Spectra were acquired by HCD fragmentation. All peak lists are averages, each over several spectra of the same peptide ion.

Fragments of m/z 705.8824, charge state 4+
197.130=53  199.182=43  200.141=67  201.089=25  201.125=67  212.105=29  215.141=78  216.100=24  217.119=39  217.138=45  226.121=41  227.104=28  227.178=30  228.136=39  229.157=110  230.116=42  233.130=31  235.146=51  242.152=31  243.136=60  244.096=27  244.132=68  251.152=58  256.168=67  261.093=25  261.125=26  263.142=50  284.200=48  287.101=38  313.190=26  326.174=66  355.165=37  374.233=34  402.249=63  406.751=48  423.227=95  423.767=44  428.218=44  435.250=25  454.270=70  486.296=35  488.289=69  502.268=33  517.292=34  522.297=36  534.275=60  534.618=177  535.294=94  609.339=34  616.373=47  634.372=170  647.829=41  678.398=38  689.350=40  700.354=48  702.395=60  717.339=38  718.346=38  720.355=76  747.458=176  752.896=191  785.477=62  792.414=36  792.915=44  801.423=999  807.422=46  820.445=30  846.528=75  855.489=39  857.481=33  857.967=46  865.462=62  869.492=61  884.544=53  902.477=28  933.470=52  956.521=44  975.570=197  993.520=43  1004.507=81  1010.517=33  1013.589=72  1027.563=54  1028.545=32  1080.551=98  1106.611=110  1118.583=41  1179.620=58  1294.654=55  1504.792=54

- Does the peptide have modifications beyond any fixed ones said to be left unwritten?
  None.

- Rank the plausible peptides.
  LHNGLVIVEMLPPIDVSQYGKDQVR
How sure: 0.99

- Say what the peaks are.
  200.141 is internal QV-CO, 216.100 is internal SQ, 228.136 is internal QV, 244.096 is internal DQ, 244.132 is internal KD, 251.152 is b2, 261.093 is internal EM, 326.174 is internal PID, 374.233 is b7++, 402.249 is y3, 423.227 is internal PPID, 423.767 is b8++, 488.289 is b9++, 502.268 is y13+++, 522.297 is internal PPIDV, 534.618 is y14+++, 634.372 is b6, 647.829 is y11++, 702.395 is y6, 747.458 is b7, 752.896 is y13++, 792.414 is y14-H2O++, 792.915 is y14-NH3++, 801.423 is y14++, 846.528 is b8, 857.967 is y15++, 865.462 is y7, 975.570 is b9, 993.520 is y8, 1028.545 is y18-H2O++, 1080.551 is y9, 1106.611 is b10, 1179.620 is y10, 1294.654 is y11, 1504.792 is y13

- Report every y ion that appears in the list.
  y3, y6, y7, y8, y9, y10, y11, y13, y14 and y15.

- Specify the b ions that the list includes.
  b2, b6, b7, b8, b9 and b10.

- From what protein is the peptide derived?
  1-acyl-sn-glycerol-3-phosphate acyltransferase (plsC, P26647), residues 191 to 215.

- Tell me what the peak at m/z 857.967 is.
  The m/z 857.967 peak is y15++, meaning the last 15 residues (LPPIDVSQYGKDQVR), charge 2+.